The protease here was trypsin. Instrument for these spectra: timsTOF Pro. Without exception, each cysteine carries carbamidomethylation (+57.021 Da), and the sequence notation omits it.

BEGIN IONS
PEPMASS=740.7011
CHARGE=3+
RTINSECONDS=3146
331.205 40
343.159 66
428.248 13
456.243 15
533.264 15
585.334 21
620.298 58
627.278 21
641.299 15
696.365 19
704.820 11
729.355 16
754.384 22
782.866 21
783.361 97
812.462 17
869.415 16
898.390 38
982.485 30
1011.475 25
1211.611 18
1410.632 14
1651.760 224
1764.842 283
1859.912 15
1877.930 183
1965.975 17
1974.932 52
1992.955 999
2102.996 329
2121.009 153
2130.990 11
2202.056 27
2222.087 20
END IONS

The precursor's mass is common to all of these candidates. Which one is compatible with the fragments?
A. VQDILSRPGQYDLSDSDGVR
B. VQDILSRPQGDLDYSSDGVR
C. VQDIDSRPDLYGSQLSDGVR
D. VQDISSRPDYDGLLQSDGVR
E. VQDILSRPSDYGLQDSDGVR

VQDILSRPQGDLDYSSDGVR (B). A count of matched b and y ions gives 12 for A, 16 for B, 8 for C, 8 for D and 12 for E.

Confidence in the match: 99%
Identified fragments: 331.205 is y_3, 343.159 is b_3, 428.248 is a_4, 456.243 is b_4, 533.264 is y_5, 620.298 is y_6, 704.820 is y_13++, 782.866 is y_14++, 783.361 is y_7, 812.462 is b_7, 898.390 is y_8, 1011.475 is y_9, 1651.760 is y_15, 1764.842 is y_16, 1859.912 is y_17-H2O, 1877.930 is y_17, 1974.932 is y_18-H2O, 1992.955 is y_18, 2102.996 is y_19-H2O, 2121.009 is y_19